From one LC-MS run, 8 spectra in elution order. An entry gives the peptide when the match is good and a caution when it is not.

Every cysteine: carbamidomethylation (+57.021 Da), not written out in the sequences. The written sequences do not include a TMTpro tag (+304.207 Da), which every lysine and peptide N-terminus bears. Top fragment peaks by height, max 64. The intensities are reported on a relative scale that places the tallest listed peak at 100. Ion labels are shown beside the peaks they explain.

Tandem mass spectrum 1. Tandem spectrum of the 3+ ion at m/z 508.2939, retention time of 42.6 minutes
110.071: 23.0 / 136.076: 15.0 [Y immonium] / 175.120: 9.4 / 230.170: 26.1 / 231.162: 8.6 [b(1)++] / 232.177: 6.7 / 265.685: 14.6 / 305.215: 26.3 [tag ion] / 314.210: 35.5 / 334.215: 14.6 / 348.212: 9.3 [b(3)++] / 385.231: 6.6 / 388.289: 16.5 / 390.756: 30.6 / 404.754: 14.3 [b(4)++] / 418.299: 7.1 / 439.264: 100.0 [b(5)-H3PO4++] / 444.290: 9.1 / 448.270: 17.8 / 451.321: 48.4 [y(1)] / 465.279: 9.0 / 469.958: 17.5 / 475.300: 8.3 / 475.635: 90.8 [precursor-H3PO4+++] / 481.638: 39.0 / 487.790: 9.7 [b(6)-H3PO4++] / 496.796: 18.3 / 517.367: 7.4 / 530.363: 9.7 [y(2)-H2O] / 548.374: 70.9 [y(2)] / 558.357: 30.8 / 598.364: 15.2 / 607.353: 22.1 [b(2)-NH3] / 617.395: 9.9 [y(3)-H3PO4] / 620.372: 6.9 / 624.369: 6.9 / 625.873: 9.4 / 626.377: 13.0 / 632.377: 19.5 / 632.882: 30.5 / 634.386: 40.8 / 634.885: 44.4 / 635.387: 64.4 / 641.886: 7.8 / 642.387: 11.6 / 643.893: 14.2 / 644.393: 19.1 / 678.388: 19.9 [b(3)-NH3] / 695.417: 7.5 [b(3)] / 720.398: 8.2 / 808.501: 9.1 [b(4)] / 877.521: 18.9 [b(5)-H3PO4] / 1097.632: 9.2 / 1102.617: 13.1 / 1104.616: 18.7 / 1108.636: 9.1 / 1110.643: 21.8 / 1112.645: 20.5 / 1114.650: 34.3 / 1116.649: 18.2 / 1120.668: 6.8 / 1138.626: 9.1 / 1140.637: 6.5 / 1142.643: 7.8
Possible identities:
  RYALS(+79.97)PK	near certain
Precursor error: +2.2 ppm | Share of listed intensity explained: 37% | Cleavages seen: 5 of 6 | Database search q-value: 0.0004 | Species: Homo sapiens

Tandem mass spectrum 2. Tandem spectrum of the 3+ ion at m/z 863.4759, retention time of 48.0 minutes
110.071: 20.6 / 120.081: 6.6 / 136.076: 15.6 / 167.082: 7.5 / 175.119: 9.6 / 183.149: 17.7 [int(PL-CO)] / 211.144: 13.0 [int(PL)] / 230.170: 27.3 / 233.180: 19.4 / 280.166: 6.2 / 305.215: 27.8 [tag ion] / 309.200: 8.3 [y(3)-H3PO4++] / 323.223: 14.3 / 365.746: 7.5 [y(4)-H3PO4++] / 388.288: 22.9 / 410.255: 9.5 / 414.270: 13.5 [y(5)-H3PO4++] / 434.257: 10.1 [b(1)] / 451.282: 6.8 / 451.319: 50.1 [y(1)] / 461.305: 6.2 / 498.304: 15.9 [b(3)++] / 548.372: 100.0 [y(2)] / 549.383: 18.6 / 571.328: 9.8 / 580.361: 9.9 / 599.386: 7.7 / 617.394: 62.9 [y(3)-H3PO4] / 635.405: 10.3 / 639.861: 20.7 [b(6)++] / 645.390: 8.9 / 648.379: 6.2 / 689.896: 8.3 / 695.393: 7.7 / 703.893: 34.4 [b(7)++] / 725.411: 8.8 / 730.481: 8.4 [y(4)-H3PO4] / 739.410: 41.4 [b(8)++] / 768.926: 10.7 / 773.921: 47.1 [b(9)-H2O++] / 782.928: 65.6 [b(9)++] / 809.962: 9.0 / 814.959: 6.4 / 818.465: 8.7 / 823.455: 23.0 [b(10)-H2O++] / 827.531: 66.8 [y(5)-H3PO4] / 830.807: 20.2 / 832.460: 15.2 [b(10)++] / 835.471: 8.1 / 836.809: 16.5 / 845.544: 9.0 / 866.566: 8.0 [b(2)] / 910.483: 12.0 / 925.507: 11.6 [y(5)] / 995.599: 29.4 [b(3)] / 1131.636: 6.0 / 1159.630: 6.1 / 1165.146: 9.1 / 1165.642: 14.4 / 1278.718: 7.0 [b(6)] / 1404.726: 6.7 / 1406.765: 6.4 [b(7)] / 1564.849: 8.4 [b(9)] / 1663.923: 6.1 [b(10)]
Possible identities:
  EKEPGEQASVPLS(+79.97)PK	near certain
Precursor error: -0.8 ppm | Share of listed intensity explained: 64% | Cleavages seen: 10 of 14 | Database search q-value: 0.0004 | Species: Homo sapiens

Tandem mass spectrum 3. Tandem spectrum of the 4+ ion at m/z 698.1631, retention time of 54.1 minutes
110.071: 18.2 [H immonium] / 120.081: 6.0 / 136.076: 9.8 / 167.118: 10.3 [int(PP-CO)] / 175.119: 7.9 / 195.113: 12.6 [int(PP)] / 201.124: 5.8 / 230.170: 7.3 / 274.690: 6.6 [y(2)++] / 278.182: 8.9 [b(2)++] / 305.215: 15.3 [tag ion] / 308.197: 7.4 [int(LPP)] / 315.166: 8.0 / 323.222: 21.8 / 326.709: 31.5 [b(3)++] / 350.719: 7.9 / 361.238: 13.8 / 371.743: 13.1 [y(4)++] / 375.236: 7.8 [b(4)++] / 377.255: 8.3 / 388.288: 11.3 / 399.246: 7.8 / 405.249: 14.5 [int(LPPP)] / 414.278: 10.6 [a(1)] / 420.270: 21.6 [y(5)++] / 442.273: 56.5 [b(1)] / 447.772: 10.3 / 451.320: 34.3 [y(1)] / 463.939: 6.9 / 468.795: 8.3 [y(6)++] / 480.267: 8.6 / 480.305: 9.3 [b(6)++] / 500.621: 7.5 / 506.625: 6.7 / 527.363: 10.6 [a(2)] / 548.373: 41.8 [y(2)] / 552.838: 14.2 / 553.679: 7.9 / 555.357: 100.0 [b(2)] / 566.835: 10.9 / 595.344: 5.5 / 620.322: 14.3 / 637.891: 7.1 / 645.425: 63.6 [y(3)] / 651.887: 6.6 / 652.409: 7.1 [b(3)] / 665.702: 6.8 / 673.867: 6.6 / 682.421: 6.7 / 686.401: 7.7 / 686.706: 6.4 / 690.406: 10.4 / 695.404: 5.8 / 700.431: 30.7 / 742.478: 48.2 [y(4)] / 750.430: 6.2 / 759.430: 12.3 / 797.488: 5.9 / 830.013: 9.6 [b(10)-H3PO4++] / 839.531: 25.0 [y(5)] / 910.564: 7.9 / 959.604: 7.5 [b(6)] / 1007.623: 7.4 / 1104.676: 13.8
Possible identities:
  HLPPPLPSKT(+79.97)PPPPPPK	likely
  HLPPPLPS(+79.97)KTPPPPPPK	long shot
The fragments leave the site open.
Species: Homo sapiens

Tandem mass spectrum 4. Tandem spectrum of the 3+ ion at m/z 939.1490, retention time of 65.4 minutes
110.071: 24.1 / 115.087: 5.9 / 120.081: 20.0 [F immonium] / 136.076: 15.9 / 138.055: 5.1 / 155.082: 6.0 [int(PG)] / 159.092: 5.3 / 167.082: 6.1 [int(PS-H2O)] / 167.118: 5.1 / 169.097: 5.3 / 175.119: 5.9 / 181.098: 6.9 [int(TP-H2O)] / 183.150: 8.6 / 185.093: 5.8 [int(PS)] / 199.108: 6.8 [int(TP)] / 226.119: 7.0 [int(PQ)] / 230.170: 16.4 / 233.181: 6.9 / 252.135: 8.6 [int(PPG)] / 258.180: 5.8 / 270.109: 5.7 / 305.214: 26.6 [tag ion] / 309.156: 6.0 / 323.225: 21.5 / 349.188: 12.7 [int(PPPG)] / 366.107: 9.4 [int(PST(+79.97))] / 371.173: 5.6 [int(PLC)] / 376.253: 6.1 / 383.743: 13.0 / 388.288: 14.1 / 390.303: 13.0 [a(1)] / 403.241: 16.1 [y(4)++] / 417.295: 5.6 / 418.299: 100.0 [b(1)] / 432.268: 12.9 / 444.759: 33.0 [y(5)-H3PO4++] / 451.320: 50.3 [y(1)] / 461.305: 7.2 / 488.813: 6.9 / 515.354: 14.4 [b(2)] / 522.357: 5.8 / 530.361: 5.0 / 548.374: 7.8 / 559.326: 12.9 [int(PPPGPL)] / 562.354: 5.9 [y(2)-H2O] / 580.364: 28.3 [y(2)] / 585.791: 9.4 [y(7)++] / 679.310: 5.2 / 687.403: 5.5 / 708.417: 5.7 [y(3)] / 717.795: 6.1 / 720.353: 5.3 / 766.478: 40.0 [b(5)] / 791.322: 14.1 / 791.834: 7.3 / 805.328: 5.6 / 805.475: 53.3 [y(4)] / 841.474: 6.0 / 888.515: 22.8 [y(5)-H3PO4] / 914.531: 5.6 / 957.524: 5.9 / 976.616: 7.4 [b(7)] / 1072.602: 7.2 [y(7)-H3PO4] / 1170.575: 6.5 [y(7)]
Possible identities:
  LPPPGPLCSSFSTPST(+79.97)PQEK	near certain
Precursor error: +3.2 ppm | Share of listed intensity explained: 65% | Cleavages seen: 9 of 19 | Species: Homo sapiens

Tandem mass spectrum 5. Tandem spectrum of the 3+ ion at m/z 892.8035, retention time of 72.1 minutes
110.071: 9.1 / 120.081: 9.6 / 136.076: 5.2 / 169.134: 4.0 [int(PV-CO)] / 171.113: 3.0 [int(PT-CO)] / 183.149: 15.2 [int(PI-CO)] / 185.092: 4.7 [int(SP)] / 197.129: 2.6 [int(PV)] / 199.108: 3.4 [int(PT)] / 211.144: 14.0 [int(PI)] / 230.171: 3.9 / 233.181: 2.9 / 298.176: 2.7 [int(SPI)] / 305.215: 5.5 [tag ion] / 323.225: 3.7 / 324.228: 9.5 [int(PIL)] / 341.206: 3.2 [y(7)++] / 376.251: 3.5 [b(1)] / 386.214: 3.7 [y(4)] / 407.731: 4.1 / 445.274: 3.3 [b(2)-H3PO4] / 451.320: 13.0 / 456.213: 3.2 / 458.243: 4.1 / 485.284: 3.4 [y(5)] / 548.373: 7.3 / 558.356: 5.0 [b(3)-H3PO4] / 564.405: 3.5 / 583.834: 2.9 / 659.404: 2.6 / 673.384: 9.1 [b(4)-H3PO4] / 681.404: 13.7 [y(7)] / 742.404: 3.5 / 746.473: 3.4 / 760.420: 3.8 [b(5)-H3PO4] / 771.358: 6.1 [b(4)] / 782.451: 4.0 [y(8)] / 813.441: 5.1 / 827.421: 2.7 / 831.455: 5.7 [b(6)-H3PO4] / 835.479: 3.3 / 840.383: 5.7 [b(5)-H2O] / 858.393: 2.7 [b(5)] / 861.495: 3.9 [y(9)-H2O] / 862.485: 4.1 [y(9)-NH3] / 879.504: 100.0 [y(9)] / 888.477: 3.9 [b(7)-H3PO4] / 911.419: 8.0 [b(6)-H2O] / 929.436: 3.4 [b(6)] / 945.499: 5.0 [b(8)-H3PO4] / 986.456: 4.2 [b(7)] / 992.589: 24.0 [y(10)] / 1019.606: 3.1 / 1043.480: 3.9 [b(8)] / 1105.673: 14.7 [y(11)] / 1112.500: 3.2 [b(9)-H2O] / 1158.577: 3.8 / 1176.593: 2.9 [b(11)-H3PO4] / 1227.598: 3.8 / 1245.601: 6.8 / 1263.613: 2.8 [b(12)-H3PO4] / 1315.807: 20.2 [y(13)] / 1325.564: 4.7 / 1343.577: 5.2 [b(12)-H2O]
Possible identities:
  AS(+79.97)LDSAGGSGSSPILLPTPVVGGPR	near certain
Precursor error: +1.1 ppm | Share of listed intensity explained: 75% | Cleavages seen: 14 of 24 | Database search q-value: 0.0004 | Species: Homo sapiens

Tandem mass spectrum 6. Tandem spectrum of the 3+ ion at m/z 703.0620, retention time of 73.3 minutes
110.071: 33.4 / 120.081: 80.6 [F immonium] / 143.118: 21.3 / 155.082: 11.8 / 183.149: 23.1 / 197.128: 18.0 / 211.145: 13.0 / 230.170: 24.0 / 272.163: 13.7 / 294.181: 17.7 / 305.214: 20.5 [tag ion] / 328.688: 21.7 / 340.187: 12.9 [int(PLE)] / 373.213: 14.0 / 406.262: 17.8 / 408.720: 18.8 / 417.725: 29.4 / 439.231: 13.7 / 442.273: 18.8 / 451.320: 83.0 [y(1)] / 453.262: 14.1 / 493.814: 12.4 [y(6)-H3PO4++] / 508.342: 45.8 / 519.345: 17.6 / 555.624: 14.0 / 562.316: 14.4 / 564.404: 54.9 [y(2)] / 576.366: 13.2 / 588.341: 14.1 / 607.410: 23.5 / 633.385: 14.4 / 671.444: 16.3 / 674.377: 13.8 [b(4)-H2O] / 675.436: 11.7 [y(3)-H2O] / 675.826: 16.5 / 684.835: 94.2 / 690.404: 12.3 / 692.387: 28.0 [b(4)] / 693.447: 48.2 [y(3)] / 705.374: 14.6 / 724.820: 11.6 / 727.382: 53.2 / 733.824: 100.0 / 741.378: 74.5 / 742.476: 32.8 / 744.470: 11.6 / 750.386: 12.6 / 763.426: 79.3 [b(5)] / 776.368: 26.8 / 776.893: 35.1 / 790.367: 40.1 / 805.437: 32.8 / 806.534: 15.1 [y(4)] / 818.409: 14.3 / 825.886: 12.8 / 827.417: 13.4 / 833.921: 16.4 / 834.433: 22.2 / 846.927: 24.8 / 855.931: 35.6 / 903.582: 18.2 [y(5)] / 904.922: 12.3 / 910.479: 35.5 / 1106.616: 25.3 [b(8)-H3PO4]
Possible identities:
  ANTTAFLT(+79.97)PLEIK	near certain
Precursor error: +0.9 ppm | Share of listed intensity explained: 29% | Cleavages seen: 7 of 12 | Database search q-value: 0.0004 | Species: Homo sapiens

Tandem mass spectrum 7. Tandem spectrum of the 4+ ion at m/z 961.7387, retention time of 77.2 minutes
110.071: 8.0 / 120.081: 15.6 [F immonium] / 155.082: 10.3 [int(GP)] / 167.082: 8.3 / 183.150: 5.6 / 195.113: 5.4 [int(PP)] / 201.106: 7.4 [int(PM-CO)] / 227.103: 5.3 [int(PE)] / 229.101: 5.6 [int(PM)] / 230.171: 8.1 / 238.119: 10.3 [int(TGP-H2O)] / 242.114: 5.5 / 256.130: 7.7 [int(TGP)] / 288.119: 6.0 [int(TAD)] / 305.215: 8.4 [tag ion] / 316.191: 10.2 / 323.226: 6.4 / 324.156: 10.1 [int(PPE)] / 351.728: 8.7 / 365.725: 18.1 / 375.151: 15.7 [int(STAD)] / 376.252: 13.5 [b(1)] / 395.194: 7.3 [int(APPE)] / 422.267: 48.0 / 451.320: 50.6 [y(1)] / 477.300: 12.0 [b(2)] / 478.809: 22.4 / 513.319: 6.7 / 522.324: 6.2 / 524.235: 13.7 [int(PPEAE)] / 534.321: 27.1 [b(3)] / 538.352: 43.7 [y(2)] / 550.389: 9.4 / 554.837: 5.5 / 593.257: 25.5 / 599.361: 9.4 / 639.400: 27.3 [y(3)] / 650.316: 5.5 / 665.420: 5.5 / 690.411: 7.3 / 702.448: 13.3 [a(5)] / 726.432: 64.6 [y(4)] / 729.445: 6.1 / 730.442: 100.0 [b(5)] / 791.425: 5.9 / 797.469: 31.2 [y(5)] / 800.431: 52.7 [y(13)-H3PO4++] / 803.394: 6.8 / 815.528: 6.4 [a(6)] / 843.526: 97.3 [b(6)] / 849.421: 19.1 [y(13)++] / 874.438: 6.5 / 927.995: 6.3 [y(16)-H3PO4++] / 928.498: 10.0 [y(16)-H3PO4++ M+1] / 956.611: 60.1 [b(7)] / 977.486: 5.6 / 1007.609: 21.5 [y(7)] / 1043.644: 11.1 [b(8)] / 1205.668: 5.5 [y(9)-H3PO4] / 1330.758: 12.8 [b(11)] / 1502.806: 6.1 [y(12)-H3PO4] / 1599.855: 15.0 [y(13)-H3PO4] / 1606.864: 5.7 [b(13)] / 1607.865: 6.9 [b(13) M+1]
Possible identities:
  ATGPVLISTADFEGPMPSAPPEAES(+79.97)PLASTSK	near certain
Precursor error: +1.8 ppm | Share of listed intensity explained: 76% | Cleavages seen: 16 of 31 | Species: Homo sapiens

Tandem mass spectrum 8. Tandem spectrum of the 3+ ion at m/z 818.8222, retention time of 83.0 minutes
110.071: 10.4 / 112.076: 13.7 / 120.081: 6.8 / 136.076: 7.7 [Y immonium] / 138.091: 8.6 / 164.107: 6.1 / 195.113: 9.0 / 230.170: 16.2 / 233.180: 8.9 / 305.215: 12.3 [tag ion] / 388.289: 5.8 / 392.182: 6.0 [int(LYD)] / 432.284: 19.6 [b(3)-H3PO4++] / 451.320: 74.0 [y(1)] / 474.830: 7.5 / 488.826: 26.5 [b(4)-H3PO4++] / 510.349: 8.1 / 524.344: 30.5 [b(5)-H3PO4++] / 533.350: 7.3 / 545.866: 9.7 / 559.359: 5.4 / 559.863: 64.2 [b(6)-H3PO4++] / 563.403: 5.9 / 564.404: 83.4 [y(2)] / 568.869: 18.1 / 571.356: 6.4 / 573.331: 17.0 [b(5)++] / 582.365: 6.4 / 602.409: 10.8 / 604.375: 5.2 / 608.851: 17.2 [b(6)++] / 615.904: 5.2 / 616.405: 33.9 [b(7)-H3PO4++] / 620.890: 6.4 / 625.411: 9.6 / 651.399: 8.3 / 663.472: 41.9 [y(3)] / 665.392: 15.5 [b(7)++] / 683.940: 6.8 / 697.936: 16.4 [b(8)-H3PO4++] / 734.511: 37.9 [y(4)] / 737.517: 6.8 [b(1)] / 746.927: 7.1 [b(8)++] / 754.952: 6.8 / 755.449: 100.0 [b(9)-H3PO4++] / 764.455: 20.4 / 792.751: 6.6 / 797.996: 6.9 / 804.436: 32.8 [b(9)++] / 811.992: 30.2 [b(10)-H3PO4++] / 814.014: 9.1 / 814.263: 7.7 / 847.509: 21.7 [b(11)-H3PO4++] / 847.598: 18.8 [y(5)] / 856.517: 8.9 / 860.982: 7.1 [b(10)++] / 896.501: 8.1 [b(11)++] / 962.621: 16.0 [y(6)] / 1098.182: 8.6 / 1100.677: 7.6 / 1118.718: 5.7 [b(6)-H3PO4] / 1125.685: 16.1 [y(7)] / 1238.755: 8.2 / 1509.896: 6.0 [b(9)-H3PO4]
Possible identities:
  KGS(+79.97)LAALYDLAVLK	near certain
Precursor error: -1.3 ppm | Share of listed intensity explained: 72% | Cleavages seen: 10 of 13 | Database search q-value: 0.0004 | Species: Homo sapiens

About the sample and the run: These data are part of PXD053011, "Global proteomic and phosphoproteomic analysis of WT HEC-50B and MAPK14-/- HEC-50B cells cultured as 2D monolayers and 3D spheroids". Derived from Homo sapiens. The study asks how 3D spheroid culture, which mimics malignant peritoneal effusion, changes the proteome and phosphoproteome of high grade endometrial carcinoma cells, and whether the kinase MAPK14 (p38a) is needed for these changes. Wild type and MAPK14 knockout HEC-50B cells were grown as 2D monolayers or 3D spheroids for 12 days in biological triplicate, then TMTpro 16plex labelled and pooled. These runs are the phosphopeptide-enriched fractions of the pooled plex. Experimental condition: strain: HEC-50B; material: cells; time: 12 days culture; extract: phosphopeptides (Fe-NTA enrichment); mixed conditions: wild type and MAPK14 knockout, 2D monolayer and 3D spheroid; fraction: 2. The protein sample was treated with trypsin for digestion. Measured on Orbitrap Exploris 480 (HCD).